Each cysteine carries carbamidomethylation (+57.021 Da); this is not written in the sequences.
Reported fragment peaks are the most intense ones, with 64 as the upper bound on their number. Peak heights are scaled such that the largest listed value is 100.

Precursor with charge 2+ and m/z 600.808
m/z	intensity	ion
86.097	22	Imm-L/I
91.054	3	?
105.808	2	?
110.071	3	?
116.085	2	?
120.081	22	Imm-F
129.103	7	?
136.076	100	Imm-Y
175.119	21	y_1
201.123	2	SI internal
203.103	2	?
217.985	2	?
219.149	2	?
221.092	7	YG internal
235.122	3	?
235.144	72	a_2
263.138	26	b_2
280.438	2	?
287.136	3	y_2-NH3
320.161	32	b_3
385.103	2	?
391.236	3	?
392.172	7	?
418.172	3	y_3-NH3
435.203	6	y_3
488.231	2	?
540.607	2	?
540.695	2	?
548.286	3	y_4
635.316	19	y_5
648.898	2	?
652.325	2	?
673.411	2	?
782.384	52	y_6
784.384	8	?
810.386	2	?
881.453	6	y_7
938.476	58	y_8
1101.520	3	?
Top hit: VYGVFSIMER
Probability: 0.99
Elemental formula: C55H85N13O15S | Calculated monoisotopic mass: 1199.6009 Da | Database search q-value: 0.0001 | Residues whose order the peaks leave open: V1-Y2, M8-E9

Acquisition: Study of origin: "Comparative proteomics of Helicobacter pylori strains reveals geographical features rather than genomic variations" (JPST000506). Sample conditions: organism: Helicobacter pylori. Peptides were generated by digestion with trypsin.